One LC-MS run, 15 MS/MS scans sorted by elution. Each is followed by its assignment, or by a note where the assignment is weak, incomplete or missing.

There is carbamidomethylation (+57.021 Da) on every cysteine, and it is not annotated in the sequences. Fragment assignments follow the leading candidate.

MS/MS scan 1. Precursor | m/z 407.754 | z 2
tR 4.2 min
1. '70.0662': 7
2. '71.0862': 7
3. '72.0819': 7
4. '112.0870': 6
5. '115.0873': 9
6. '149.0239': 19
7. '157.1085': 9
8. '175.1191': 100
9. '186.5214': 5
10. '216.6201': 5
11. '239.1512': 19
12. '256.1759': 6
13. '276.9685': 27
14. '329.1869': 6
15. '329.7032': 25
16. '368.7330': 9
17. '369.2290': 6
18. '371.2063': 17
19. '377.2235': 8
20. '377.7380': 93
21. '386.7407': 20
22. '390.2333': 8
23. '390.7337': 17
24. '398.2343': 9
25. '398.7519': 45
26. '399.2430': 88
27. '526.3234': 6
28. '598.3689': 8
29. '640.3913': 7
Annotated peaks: none made
Rank 1: no peptide assigned

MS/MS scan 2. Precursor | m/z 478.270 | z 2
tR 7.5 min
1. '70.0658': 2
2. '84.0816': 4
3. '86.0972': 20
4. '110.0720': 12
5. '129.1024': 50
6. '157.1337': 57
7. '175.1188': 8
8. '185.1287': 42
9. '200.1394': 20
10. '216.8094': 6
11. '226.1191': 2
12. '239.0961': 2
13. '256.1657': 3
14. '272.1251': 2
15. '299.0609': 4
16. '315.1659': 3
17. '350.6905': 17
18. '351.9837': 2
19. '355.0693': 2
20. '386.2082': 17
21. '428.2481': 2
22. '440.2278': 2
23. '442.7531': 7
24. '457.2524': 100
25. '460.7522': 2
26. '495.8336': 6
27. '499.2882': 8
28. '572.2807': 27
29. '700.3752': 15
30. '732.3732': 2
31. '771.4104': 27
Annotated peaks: 175.12 = y1 +R | 457.25 = y4 +PNA | 572.28 = y5 +D | 700.38 = y6 +K | 350.69 = y6²⁺ | 771.41 = y7 +A | 386.21 = y7²⁺ | 442.75 = y8²⁺ +L | 185.13 = b2 +AL | 256.17 = b3 +A | 499.29 = b5 +KD | 440.23 = y4-NH3 | 157.13 = a2 | 200.14 = int AK | 315.17 = int AKD | 428.25 = int LAKD | 70.07 = imm P | 84.08 = imm K-NH3 | 86.10 = imm L/I
Rank 1: ALAKDPNAR
ID confidence: 95%
Elemental formula: C40H70N14O13

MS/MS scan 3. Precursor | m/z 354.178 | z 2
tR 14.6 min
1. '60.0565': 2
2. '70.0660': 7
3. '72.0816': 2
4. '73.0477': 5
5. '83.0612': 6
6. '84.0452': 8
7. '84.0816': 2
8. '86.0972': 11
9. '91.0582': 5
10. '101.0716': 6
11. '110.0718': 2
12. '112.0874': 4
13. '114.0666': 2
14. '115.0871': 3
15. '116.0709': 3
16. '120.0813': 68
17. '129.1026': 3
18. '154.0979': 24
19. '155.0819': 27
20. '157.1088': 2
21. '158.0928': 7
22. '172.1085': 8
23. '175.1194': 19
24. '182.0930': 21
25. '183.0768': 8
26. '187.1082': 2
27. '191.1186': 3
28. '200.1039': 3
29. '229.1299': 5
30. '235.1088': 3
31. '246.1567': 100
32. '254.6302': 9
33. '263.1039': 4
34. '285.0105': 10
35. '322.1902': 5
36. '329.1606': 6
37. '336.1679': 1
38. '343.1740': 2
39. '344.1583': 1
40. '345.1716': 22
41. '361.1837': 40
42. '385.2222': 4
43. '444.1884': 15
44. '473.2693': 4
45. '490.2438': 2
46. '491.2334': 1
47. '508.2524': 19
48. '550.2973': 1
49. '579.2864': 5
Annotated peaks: 175.12 = y1 +R | 246.16 = y2 +A | 579.29 = y5 +DAF | 157.11 = y1-H2O | 158.09 = y1-NH3 | 229.13 = y2-NH3 | 444.19 = b5-H2O | 101.07 = a2 | 345.17 = p-H2O²⁺ | 112.09 = imm R-NH3 | 120.08 = imm F
Rank 1: GADAFAR
ID confidence: 30%
Lower-ranked matches: GAADFAR (10%)
These differ by one swap of neighbours.

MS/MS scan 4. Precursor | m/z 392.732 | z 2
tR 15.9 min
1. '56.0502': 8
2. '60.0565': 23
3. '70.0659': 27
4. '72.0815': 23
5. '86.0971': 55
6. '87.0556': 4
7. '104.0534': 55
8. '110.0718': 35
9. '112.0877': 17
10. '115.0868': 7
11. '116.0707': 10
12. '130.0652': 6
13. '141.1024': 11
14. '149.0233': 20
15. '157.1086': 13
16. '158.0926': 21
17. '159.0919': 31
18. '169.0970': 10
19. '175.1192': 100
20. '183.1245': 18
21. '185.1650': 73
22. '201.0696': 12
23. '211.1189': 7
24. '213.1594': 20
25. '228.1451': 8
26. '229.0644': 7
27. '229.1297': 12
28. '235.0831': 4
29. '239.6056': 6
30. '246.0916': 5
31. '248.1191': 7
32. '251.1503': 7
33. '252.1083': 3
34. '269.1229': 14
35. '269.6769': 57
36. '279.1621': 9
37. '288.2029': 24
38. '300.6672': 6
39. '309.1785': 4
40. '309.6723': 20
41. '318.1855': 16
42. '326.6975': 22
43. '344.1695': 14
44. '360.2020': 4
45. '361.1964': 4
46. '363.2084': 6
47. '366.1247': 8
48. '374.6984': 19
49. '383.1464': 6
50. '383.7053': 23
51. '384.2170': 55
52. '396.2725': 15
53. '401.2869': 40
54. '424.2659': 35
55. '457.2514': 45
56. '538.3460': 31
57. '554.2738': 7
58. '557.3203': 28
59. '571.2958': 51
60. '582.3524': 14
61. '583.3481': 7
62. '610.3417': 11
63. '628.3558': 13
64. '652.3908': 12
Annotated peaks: none made
Rank 1: no reliable match

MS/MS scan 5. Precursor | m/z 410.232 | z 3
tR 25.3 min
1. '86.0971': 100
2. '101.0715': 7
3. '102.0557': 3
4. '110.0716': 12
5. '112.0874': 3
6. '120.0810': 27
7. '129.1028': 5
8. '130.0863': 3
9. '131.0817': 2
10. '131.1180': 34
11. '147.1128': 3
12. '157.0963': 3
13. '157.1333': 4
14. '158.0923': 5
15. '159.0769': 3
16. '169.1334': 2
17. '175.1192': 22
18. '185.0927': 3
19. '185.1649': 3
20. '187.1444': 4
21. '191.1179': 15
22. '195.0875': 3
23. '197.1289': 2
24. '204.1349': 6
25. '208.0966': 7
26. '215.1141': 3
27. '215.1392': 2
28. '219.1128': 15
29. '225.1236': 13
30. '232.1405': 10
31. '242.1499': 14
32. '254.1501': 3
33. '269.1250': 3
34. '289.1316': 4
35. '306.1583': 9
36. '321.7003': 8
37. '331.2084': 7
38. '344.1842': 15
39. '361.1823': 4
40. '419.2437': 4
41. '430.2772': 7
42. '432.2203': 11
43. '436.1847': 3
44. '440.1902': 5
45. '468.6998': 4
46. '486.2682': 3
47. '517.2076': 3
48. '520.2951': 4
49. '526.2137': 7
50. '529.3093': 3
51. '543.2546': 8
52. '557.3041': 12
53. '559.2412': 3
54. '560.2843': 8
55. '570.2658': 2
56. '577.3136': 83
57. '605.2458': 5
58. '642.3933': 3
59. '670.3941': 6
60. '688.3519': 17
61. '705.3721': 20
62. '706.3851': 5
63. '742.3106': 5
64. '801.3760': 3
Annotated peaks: none made
Rank 1: no reliable match

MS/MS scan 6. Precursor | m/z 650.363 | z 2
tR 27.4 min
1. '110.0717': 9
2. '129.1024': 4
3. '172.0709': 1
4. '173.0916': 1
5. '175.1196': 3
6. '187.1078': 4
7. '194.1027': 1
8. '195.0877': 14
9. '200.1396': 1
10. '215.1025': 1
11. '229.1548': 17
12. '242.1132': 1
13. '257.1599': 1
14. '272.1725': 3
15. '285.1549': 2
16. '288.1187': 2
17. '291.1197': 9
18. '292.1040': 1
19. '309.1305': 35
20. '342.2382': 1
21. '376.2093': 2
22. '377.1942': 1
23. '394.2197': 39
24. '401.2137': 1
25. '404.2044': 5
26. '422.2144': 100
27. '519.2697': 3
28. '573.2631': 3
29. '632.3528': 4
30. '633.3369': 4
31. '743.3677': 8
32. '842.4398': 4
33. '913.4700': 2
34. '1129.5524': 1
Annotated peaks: none made
Rank 1: not identified
Some peaks fit a peptide that may have been co-isolated: ATSEAVGLGDEPR (2+), giving 173.09 = b2 | 175.12 = y1 | 272.17 = y2 | 401.21 = y3 | 573.26 = y5 | 743.37 = y7 | 842.44 = y8 | 913.47 = y9 | 1129.55 = y11

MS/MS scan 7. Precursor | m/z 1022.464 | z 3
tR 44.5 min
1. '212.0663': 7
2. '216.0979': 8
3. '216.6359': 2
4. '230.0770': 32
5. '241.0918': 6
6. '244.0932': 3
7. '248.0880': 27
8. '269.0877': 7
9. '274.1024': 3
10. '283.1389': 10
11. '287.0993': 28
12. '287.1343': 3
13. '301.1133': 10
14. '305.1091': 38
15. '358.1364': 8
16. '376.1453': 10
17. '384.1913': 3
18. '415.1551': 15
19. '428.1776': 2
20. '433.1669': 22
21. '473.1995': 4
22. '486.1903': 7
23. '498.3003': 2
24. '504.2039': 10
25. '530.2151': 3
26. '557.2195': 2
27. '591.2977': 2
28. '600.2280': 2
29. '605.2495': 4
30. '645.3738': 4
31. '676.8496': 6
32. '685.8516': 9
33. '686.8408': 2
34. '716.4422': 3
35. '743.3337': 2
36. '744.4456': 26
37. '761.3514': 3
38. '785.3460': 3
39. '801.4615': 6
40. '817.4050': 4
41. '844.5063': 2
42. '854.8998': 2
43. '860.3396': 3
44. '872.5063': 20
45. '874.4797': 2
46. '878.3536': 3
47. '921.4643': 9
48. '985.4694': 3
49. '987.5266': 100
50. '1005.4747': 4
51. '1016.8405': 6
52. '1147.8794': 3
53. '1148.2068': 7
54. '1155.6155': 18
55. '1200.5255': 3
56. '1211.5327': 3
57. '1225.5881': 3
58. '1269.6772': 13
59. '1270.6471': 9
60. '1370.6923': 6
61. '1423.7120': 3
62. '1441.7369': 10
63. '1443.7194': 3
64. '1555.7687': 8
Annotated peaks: none made
Rank 1: no reliable match

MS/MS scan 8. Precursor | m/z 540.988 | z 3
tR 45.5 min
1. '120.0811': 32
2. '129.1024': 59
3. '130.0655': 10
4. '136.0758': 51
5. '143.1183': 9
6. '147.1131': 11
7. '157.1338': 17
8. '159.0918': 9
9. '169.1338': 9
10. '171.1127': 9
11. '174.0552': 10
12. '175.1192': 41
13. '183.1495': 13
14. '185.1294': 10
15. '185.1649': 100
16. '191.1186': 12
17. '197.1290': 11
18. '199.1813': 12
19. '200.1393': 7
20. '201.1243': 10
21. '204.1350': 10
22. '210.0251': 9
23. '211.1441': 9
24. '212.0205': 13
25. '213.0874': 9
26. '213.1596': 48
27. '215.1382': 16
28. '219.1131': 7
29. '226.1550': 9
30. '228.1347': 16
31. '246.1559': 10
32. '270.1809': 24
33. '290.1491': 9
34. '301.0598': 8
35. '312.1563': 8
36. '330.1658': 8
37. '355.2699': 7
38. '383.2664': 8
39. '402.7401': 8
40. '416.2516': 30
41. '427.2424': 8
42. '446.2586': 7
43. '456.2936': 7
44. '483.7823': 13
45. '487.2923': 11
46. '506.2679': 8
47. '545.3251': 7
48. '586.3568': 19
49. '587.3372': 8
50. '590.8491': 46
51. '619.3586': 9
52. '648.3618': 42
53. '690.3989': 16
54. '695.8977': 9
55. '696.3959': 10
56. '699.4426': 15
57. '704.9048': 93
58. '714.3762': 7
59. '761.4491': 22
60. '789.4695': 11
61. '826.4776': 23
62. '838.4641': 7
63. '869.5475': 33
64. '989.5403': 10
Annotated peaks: 175.12 = y1 +R | 427.24 = y8²⁺ | 483.78 = y9²⁺ +I | 590.85 = y11²⁺ +TL | 648.36 = y12²⁺ +D | 704.90 = y13²⁺ +L | 761.45 = y14²⁺ +L | 213.16 = b2 +VL | 695.90 = y13-H2O²⁺ | 696.40 = y13-NH3²⁺ | 587.34 = b12-H2O²⁺ | 185.16 = a2 | 312.16 = int LDT-H2O | 330.17 = int LDT
Rank 1: VLLDTLIASAHGVRR
ID confidence: 95%
Elemental formula: C71H125N23O20

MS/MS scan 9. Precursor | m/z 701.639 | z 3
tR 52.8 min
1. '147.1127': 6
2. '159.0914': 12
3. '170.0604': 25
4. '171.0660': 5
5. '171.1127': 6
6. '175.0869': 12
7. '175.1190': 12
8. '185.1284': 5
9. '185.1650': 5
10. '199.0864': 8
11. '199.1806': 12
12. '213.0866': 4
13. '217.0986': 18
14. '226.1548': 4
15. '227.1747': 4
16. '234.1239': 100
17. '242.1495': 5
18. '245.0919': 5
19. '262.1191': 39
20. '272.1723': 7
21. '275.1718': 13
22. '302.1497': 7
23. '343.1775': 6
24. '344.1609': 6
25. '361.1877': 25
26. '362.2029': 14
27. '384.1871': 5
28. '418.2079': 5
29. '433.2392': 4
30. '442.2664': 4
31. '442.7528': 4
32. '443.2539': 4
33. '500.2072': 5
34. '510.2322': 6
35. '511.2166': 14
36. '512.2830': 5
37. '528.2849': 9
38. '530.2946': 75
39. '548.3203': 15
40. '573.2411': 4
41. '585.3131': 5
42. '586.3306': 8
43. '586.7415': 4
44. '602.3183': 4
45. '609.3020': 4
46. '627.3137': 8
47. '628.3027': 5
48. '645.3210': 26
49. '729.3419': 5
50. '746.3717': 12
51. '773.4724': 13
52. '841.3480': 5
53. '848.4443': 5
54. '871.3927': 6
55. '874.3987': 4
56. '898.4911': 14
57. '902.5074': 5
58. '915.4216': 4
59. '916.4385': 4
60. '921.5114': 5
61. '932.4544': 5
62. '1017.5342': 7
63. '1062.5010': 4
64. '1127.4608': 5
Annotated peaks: none made
Rank 1: no peptide assigned

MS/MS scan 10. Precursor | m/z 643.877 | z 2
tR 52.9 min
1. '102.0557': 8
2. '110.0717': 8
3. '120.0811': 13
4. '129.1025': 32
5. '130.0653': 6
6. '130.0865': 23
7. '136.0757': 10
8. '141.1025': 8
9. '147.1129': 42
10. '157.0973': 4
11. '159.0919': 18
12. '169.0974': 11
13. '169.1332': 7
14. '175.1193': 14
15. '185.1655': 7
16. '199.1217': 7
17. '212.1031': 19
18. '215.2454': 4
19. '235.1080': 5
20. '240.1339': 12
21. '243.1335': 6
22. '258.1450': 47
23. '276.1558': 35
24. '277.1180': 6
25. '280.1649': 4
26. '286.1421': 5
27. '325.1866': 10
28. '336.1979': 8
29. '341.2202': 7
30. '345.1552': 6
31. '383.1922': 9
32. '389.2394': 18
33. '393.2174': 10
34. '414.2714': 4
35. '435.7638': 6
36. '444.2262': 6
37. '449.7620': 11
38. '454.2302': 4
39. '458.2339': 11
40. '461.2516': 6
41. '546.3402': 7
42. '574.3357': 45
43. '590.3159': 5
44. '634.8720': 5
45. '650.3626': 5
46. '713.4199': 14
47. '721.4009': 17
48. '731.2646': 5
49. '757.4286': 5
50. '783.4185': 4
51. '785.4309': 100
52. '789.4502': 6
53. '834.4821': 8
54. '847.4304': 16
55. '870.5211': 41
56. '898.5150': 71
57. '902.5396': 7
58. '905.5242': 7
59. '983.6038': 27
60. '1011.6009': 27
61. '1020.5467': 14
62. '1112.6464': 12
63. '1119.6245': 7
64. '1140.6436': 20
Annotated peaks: 147.11 = y1 +K | 276.16 = y2 +E | 389.24 = y3 +L | 898.52 = b8 | 449.76 = b8²⁺ | 1011.60 = b9 +L | 1140.64 = b10 +E | 129.10 = y1-H2O | 130.09 = y1-NH3 | 258.15 = y2-H2O | 1112.65 = y10-H2O | 870.52 = a8 | 983.60 = a9 | 634.87 = p-H2O²⁺ | 286.14 = int VGE | 102.06 = imm E
Rank 1: RKNTLVGELEK
ID confidence: 30%
Probable co-eluting peptide: APVDAIAFSLQR (2+), giving 169.10 = b2 | 175.12 = y1 | 383.19 = b4 | 454.23 = b5 | 650.36 = y5 | 721.40 = y6 | 834.48 = y7 | 905.52 = y8 | 1020.55 = y9 | 1119.62 = y10

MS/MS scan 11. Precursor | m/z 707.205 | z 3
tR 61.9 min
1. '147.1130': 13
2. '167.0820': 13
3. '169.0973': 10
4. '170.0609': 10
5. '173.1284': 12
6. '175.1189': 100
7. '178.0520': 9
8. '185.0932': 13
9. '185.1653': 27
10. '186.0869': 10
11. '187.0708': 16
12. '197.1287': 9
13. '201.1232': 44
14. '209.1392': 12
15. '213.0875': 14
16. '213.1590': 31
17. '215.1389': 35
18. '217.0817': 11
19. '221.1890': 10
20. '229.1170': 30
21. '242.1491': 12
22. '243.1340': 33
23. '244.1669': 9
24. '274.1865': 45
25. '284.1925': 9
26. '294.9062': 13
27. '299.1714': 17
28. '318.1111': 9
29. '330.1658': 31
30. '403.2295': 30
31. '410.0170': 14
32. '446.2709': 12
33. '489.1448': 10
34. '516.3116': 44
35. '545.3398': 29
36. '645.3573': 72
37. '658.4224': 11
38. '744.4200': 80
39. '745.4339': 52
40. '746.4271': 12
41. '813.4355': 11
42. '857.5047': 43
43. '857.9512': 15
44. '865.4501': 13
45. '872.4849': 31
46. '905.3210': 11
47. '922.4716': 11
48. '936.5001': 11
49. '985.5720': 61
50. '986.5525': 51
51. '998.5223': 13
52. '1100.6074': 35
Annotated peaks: none made
Rank 1: unknown
Some peaks fit a peptide that may have been co-isolated: ADMVDDEEILELVELEVR (3+), giving 175.12 = y1 | 187.07 = b2 | 274.19 = y2 | 318.11 = b3 | 403.23 = y3 | 516.31 = y4 | 645.36 = y5 | 744.42 = y6 | 857.50 = y7 | 905.32 = b8 | 986.55 = y8

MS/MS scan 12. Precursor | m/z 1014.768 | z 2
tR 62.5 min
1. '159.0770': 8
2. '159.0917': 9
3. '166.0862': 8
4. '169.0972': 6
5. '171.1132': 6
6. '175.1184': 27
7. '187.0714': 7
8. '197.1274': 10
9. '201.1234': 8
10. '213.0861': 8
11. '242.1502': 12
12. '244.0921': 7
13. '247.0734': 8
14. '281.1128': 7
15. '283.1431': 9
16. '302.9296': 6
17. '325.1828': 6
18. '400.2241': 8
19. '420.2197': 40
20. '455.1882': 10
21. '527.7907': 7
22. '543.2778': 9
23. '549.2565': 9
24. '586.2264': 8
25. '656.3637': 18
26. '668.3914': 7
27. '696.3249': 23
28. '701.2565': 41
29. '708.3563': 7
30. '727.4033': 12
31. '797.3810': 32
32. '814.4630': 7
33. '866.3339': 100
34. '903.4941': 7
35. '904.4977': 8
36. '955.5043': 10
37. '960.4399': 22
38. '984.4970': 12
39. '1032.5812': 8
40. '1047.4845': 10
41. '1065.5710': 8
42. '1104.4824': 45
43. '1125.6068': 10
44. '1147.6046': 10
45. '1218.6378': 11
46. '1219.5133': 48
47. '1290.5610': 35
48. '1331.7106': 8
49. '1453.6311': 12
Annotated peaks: none made
Rank 1: no peptide assigned

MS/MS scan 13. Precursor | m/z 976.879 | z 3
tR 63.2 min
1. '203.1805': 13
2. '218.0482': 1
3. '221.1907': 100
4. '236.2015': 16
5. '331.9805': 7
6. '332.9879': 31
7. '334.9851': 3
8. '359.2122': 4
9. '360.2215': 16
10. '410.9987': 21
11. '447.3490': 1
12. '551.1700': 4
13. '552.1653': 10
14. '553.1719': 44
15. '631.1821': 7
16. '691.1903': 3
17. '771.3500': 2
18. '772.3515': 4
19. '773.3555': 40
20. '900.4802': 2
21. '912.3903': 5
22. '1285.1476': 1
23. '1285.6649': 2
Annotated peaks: none made
Rank 1: not identified

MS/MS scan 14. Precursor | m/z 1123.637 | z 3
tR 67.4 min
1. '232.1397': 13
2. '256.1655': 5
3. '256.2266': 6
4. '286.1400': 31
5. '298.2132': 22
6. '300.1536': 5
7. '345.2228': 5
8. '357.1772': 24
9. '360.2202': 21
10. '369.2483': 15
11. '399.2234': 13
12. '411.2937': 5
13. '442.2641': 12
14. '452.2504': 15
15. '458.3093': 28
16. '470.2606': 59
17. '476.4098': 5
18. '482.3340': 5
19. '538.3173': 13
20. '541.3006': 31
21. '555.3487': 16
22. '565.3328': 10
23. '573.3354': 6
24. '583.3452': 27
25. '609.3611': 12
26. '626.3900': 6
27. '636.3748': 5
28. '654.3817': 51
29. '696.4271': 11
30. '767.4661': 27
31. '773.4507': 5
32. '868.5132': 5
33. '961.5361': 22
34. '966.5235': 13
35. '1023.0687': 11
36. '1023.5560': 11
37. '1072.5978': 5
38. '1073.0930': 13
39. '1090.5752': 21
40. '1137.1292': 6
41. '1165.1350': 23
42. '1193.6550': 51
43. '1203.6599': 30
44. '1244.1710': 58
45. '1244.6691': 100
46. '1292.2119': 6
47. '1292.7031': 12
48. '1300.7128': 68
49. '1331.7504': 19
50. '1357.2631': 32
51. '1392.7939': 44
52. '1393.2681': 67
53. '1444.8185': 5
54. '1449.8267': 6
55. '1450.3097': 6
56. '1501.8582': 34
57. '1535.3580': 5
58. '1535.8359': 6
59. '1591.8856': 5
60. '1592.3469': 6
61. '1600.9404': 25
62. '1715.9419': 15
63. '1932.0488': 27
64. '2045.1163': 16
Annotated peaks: none made
Rank 1: unknown
Some peaks fit a peptide that may have been co-isolated: AILGDIAILTGGQVISEDVGLKLESTSLDLLGR (3+), giving 232.14 = y2 | 298.21 = b3 | 345.22 = y3 | 458.31 = y4 | 470.26 = b5 | 573.34 = y5 | 583.35 = b6 | 654.38 = b7 | 767.47 = b8 | 773.45 = y7 | 961.54 = y9 | 1090.58 = y10 | 1203.66 = y11 | 1331.75 = y12 | 1501.86 = y14 | 2045.12 = y19

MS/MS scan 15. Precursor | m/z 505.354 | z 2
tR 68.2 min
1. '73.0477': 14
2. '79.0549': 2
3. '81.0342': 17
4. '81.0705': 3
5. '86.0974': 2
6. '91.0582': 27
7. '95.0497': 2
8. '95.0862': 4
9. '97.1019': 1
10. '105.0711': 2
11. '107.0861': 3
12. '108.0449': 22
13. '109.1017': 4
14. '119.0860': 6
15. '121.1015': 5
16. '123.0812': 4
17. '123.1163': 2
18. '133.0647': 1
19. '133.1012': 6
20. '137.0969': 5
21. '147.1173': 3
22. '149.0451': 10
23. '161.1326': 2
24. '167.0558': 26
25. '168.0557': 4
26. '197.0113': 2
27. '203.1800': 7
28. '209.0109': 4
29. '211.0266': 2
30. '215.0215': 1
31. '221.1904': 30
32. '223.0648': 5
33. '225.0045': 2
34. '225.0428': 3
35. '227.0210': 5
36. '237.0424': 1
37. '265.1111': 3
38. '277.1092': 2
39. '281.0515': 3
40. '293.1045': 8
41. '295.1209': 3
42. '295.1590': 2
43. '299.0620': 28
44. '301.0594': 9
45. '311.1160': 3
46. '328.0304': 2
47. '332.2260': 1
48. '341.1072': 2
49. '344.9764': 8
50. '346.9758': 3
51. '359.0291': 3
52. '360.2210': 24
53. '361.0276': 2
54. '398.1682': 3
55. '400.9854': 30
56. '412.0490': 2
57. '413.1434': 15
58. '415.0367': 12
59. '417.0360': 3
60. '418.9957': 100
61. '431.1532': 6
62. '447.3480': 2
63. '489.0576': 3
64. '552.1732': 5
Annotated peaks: none made
Rank 1: not identified

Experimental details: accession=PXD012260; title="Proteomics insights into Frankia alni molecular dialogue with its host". The specimen is from Frankia alni ACN14a. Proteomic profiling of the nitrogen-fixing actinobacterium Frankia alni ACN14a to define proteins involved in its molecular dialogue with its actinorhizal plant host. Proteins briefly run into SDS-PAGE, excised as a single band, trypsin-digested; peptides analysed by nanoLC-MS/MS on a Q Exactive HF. Sample conditions: strain: ACN14a. Enzymatic digestion was performed using trypsin.